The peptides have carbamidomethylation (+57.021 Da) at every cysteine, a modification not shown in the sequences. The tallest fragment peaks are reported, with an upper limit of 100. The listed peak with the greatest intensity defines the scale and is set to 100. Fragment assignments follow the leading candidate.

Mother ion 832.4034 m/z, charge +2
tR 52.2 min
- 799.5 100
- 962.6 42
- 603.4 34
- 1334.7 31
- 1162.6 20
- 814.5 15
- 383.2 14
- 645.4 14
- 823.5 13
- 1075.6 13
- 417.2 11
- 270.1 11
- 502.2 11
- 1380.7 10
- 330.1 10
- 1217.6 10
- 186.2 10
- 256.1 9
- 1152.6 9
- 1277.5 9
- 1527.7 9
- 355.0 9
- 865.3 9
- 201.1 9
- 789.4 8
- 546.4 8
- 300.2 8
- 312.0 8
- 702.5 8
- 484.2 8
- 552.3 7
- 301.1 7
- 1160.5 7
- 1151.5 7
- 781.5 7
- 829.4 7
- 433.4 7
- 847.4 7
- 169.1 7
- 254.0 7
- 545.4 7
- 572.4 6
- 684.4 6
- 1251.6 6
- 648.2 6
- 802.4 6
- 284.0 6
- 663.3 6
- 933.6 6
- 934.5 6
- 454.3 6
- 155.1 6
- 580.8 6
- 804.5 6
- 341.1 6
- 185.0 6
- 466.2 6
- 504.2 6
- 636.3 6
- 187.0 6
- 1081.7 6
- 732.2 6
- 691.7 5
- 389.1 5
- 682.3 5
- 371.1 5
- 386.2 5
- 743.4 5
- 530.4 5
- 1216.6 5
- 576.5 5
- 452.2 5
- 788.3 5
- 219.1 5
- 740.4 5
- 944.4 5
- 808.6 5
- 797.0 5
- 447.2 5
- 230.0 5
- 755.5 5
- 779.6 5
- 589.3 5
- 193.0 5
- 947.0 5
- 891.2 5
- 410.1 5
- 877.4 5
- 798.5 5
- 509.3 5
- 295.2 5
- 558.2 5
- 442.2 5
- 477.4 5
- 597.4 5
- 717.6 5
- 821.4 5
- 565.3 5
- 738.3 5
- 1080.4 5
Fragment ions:
mz,ion
155.1,y1
270.1,y2
383.2,y3
546.4,y4
603.4,y5
702.5,y6
799.5,y7
962.6,y8
1075.6,y9
1162.6,y10
1277.5,y11
1334.7,y12
330.1,b4
502.2,b6
589.3,b7
865.3,b9
781.5,y7-H2O
484.2,b6-H2O
847.4,b9-H2O
823.5,p-H2O^2+
Suggested sequence: GSGQGDSLYPVGYLDK(+8)
Probability correct: 0.99
Other contenders: none
Molecular formula: C67[13C]6H110N16[15N]2O26
Calculated monoisotopic mass: 1662.7981 Da
Precursor mass error: -3.5 ppm
Matched intensity: 42%
Bonds covered: 12 of 15
Protein match: ER membrane protein complex subunit 4 (EMC4, Q5J8M3)
Residues whose order the peaks leave open: G1-Q4

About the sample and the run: Sample from Homo sapiens. Sample conditions: strain: HEK293 Flp-In T-REx; material: whole cell lysate; medium: SILAC DMEM high glucose with 10% dialyzed FBS; time: 72 h after siRNA transfection; silac mix: TRABD siRNA versus non-targeting siRNA. Digestion of the proteins employed trypsin. Note that the data were acquired on Orbitrap Ascend with HCD fragmentation. Expect fragment mass errors of up to 0.5 m/z.